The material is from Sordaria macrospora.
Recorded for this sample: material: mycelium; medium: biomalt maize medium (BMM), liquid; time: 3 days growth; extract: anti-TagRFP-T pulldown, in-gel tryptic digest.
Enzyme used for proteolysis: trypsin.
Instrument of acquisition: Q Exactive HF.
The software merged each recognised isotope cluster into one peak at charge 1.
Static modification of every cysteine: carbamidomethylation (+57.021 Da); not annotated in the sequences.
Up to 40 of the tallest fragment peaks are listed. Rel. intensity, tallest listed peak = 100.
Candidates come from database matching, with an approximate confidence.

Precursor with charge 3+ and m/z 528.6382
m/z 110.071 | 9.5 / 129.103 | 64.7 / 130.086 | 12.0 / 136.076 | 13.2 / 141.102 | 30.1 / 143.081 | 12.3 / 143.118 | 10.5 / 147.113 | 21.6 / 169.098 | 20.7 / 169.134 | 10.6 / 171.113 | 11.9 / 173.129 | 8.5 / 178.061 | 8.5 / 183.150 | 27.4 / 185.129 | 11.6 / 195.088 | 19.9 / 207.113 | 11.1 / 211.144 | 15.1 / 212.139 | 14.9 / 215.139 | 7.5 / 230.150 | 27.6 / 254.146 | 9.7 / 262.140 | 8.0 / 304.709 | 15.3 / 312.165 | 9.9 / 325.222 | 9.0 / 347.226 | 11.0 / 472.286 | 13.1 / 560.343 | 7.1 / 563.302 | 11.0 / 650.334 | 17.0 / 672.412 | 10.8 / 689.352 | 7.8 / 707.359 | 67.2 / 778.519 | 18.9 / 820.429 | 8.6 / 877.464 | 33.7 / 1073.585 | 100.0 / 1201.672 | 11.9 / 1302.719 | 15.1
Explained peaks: y1 +K = 147.113, y3 +TV = 347.226, y5 +TD = 563.302, y6 +S = 650.334, y7 +G = 707.359, y8 +L = 820.429, y9 +G = 877.464, y11 +PV = 1073.585, y12 +K = 1201.672, y13 +T = 1302.719, b2 +AP = 169.098, y1-H2O = 129.103, y1-NH3 = 130.086, y7-H2O = 689.352, a2 = 141.102, int GL-CO = 143.118, int GL = 171.113, int PL-CO = 183.150, int PL = 211.144, int TK-H2O = 212.139, int LT = 215.139, int TK = 230.150, int KPV = 325.222
Rank 1: APLTKPVGLGSTDTVK (high, 99%)
Modified residues: none
Formula: C70H122N18O23
Mass error: -0.2 ppm
Share of listed intensity explained: 74%
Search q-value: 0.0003
Source protein: Ribophorin II C-terminal domain-containing protein (SMACR_02943, A0A8S8ZYU3)
Position in protein: 101-116
Taxon: Sordaria macrospora